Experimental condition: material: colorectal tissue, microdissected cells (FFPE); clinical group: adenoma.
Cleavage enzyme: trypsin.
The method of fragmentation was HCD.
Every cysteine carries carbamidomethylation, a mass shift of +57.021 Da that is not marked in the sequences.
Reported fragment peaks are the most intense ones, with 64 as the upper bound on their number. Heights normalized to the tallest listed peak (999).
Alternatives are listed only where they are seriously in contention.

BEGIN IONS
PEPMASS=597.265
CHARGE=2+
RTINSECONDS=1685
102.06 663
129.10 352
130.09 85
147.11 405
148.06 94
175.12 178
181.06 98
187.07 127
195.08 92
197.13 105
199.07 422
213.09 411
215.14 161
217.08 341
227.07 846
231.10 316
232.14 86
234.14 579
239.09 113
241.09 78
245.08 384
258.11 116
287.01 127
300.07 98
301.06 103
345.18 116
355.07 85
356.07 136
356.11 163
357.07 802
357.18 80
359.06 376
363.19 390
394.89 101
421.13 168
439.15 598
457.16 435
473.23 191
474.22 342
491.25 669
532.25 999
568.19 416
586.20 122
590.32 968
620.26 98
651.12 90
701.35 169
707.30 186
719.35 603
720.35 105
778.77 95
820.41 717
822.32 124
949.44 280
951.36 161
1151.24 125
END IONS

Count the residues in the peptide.
It contains 10 residues.

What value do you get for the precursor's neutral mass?
The m/z less the proton mass (1.00728), all multiplied by 2, is 1192.515 Da.

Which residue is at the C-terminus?
K (lysine).

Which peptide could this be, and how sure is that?
EDETEVQESK
Confidence: 99%

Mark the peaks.
590.32 (y5), 227.07 (b2-H2O), 820.41 (y7), 491.25 (y4), 102.06 (a1), 719.35 (y6), 234.14 (y2), 457.16 (b4-H2O), 213.09 (int. ET-H2O), 147.11 (y1), 363.19 (y3), 245.08 (b2), 129.10 (y1-H2O), 474.22 (y4-NH3), 217.08 (a2), 231.10 (int. ET), 949.44 (y8), 473.23 (y4-H2O), 701.35 (y6-H2O), 356.11 (b3-H2O), 586.20 (b5-H2O), 345.18 (y3-H2O), 258.11 (int. QE), 130.09 (y1-NH3), 357.18 (int. EVQ)

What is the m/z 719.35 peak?
The ion at m/z 719.35 is y6, corresponding to the last 6 residues (EVQESK), charge 1+.